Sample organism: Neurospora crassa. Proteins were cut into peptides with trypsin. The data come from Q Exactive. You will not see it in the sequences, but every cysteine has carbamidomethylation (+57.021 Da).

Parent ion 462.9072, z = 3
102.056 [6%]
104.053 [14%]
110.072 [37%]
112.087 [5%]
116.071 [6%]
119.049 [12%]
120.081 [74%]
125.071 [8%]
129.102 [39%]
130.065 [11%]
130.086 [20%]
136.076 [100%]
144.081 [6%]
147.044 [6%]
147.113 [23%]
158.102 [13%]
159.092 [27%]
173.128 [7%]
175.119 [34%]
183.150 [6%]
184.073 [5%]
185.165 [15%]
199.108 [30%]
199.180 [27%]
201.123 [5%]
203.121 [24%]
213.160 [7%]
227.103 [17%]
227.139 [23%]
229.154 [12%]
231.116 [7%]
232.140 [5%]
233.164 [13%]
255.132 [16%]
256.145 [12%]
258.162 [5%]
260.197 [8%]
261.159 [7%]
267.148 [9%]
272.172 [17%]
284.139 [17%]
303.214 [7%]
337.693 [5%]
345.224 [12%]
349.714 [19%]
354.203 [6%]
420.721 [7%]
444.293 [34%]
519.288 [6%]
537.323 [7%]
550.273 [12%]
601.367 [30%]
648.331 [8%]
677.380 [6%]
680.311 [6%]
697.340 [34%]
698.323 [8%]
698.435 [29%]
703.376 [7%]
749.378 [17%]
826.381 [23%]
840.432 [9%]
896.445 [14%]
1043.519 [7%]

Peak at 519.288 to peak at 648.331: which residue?
For a gap of 129.043, the match is glutamate (E), with residue mass 129.043.

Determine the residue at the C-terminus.
Arginine (R).

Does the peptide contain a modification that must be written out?
None to report.

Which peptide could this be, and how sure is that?
MVIFFTESEKR (confidence 99%)

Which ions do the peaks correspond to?
102.056 is immonium E, 104.053 is immonium M, 112.087 is immonium R-NH3, 120.081 is immonium F, 175.119 is y1, 203.121 is a2, 231.116 is b2, 303.214 is y2, 519.288 is y4, 648.331 is y5, 749.378 is y6, 896.445 is y7, 1043.519 is y8